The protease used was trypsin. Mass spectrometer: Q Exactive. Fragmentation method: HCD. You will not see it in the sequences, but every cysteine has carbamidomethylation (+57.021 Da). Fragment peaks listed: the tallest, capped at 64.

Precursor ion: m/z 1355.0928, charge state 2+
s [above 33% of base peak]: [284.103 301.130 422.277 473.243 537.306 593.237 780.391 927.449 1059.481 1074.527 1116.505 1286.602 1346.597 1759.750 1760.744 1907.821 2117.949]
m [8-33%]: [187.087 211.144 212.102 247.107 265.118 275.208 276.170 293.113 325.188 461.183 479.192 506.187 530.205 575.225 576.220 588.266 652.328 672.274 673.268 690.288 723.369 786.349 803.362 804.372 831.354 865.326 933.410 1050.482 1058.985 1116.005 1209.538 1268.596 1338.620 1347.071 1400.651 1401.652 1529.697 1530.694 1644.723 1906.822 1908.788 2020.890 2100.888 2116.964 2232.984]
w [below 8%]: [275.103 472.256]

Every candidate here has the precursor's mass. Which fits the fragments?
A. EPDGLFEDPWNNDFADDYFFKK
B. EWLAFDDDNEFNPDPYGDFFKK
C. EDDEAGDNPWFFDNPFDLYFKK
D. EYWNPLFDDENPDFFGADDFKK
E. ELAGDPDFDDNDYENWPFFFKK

Which one? D, EYWNPLFDDENPDFFGADDFKK. In terms of matched b and y ions, the counts are 2 for A, 2 for B, 2 for C, 22 for D and 2 for E.

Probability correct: 99%
Fragment matches: 211.144 = PL internal, 212.102 = NP internal, 265.118 = a2, 275.103 = b2-H2O, 275.208 = y2, 276.170 = FK internal, 293.113 = b2, 301.130 = WN internal, 325.188 = NPL internal, 422.277 = y3, 461.183 = b3-H2O, 472.256 = NPLF internal, 473.243 = PLFD internal, 479.192 = b3, 537.306 = y4, 575.225 = b4-H2O, 576.220 = b4-NH3, 588.266 = PLFDD internal, 593.237 = b4, 652.328 = y5, 672.274 = b5-H2O, 673.268 = b5-NH3, 690.288 = b5, 723.369 = y6, 780.391 = y7, 786.349 = b6-NH3, 803.362 = b6, 804.372 = b6 iso1, 927.449 = y8, 933.410 = b7-NH3, 1050.482 = y18-NH3++, 1058.985 = y18++, 1074.527 = y9, 1116.005 = y19++, 1268.596 = y11-H2O, 1286.602 = y11, 1346.597 = precursor-NH3++, 1400.651 = y12, 1401.652 = y12 iso1, 1529.697 = y13, 1530.694 = y13 iso1, 1644.723 = y14, 1759.750 = y15, 1760.744 = y15 iso1, 1906.822 = y16, 2116.964 = y18